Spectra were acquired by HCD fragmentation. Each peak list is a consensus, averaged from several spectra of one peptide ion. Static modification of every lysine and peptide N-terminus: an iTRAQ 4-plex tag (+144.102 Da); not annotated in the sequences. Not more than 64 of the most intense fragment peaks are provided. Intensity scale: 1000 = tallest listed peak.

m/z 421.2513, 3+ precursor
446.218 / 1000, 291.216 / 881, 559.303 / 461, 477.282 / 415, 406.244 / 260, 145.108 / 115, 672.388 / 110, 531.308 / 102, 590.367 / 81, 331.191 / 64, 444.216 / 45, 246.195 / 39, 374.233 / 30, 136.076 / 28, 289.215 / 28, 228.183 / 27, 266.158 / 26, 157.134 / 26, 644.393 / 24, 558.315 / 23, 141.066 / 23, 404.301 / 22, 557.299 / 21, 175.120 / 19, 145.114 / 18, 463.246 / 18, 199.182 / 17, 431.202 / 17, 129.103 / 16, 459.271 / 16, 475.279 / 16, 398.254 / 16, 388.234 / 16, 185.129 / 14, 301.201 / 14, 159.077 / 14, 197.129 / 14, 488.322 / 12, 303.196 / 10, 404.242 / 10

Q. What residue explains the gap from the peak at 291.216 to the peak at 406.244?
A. Gap of 115.028 observed, consistent with residue mass 115.027 for aspartate (D).

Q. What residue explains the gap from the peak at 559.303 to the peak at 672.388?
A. Delta = 113.085; match: leucine or isoleucine (L/I) (residue mass 113.084).

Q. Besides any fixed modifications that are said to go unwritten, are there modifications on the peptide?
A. No.

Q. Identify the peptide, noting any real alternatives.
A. WDILIADK
Est. probability: 0.99

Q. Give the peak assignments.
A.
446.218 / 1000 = b2, 291.216 / 881 = y1, 559.303 / 461 = b3, 477.282 / 415 = y3, 406.244 / 260 = y2, 145.108 / 115 = intact tag, 672.388 / 110 = b4, 531.308 / 102 = a3, 590.367 / 81 = y4, 331.191 / 64 = b1, 444.216 / 45 = n/a, 246.195 / 39 = n/a, 374.233 / 30 = n/a, 136.076 / 28 = n/a, 289.215 / 28 = n/a, 228.183 / 27 = n/a, 266.158 / 26 = n/a, 157.134 / 26 = internal IA-CO, 644.393 / 24 = a4, 558.315 / 23 = n/a, 141.066 / 23 = n/a, 404.301 / 22 = n/a, 557.299 / 21 = n/a, 175.120 / 19 = n/a, 145.114 / 18 = n/a, 463.246 / 18 = n/a, 199.182 / 17 = n/a, 431.202 / 17 = n/a, 129.103 / 16 = n/a, 459.271 / 16 = y3-H2O, 475.279 / 16 = n/a, 398.254 / 16 = n/a, 388.234 / 16 = y2-H2O, 185.129 / 14 = internal IA, 301.201 / 14 = n/a, 159.077 / 14 = n/a, 197.129 / 14 = n/a, 488.322 / 12 = n/a, 303.196 / 10 = a1, 404.242 / 10 = n/a